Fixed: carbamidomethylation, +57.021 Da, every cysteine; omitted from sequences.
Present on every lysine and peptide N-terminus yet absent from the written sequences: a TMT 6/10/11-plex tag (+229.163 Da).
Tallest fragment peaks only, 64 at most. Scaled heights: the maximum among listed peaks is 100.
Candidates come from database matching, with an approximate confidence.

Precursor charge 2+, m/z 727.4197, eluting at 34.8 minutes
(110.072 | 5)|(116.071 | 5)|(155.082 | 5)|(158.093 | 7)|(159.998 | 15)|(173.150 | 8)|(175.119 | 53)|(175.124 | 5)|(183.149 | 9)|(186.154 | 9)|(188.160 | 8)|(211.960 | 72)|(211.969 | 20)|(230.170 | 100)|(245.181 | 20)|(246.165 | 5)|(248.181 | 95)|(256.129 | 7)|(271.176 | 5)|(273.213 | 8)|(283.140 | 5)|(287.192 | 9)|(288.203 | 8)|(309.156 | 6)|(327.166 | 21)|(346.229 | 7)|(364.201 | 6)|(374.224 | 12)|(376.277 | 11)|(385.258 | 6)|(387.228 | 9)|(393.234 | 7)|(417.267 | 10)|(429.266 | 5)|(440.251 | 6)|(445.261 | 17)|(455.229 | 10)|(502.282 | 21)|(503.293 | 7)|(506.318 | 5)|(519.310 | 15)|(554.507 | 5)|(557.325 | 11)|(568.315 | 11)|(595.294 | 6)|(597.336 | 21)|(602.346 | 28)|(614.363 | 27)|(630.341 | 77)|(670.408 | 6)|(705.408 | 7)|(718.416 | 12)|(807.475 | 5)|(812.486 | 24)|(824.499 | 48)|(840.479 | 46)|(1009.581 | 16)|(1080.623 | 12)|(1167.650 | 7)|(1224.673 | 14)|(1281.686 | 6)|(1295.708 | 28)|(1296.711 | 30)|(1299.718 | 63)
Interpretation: GSAGQPIPGTAIR
Estimated confidence: 0.99
Mods: only the fixed ones | Chemical formula: C60[13C]4H109N18[15N]O19 | Explained intensity: 52% | Backbone bonds with an ion: 8 of 12 | Stretches of unproven order: P6-I7, P8-A11
Interpreted peaks: 158.093 (y1-17), 175.119 (y1), 230.170 (intact tag), 256.129 (int. PGT), 271.176 (y2-17), 283.140 (int. GQP), 287.192 (b1), 288.203 (y2), 327.166 (int. PGTA), 346.229 (a2), 374.224 (b2), 417.267 (a3), 440.251 (int. PGTAI), 445.261 (b3), 502.282 (b4), 597.336 (y6-17), 602.346 (a5), 614.363 (y6), 630.341 (b5), 718.416 (p-18^2), 807.475 (y8-17), 812.486 (a7), 824.499 (y8), 840.479 (b7), 1009.581 (y10), 1080.623 (y11), 1167.650 (y12)

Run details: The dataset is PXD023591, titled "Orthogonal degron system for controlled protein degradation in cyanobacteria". Species sampled: Synechococcus elongatus PCC 7942 = FACHB-805. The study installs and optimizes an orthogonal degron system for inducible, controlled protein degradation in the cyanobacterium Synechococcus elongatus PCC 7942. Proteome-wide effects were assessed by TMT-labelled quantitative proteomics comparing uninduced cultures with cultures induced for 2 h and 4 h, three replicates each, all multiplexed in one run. The digesting enzyme was trypsin.